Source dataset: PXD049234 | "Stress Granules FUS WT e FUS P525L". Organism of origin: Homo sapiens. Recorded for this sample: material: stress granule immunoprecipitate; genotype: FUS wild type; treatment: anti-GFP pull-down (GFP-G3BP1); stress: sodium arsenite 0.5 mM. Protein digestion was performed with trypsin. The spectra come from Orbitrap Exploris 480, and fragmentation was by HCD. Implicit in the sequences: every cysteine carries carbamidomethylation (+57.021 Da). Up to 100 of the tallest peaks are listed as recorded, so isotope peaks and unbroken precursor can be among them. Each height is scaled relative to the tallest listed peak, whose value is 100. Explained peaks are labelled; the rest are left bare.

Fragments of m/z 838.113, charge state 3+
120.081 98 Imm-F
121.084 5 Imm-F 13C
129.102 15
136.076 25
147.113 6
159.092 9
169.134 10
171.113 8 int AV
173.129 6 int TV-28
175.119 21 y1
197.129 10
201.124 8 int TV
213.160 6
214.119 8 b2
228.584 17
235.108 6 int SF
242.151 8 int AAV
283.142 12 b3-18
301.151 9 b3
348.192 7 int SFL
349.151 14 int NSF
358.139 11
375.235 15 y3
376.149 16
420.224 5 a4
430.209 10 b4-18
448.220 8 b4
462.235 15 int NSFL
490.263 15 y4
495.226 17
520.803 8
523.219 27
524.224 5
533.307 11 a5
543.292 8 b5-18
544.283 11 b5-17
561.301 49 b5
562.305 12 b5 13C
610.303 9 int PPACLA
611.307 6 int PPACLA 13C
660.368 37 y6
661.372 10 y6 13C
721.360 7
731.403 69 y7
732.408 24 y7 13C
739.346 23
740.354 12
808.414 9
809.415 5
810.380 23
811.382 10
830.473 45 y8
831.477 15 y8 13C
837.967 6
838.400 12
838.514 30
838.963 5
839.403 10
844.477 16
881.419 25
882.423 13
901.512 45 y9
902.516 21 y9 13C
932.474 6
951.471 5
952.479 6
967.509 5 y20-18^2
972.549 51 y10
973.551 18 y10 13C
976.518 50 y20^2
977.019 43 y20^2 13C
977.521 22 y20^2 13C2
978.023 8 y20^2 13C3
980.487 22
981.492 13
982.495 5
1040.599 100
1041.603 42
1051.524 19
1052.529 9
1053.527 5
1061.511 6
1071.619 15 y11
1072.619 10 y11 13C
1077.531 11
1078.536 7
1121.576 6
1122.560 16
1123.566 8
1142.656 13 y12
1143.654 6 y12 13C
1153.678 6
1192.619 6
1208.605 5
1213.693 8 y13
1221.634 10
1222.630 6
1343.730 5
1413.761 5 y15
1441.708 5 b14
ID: VNSFLPPACLAEAAVAAVAVADTVR, secure
Molecular formula: C111H182N30O34S
Bond coverage: 16 of 24
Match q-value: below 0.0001
From protein: Kinesin-like protein KIF26A (KIF26A, Q9ULI4)
Position in protein: 236-260
Species: Homo sapiens
Measured neutral mass: 2511.317 Da